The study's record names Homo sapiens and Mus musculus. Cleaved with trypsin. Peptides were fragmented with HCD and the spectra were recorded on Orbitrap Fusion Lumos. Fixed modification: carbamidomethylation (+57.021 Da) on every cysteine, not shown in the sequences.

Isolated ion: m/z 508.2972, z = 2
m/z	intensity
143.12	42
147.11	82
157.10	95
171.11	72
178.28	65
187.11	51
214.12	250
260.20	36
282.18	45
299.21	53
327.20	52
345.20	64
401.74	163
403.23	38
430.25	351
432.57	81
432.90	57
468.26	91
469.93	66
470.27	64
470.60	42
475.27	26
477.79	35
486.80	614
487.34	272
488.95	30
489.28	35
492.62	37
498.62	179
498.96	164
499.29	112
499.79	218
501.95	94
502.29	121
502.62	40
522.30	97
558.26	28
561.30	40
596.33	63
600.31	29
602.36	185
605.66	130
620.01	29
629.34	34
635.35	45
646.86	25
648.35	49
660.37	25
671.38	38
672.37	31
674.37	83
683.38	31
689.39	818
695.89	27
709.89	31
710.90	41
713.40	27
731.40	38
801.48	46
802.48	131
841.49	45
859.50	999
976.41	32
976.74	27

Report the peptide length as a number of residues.
Peptide length = 9 residues.

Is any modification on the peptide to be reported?
Yes, it bears carbamylation on the N-terminus.

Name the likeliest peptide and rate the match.
(+43.01)-IGLSDARLK
Certainty: fairly high, 85%
Other contenders: none found

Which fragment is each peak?
859.50 [y8] | 689.39 [y6] | 430.25 [y8^2] | 487.34 [y4] | 214.12 [b2] | 499.79 [p-NH3^2] | 602.36 [y5] | 401.74 [y7^2] | 802.48 [y7] | 499.29 [p-H2O^2] | 157.10 [b1] | 147.11 [y1] | 171.11 [internal GL] | 345.20 [y6^2] | 299.21 [a3] | 327.20 [b3] | 841.49 [y8-H2O] | 143.12 [internal GL-CO] | 671.38 [y6-H2O] | 260.20 [y2] | 672.37 [y6-NH3] | 600.31 [b6]

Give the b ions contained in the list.
b1, b2, b3 and b6.

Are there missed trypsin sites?
Missed cleavage count: 1; located after R7.

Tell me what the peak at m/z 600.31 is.
For m/z 600.31, the assignment is b6: the first 6 residues (IGLSDA), charge 1+.

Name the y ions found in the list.
y1, y2, y4, y5, y6, y7 and y8.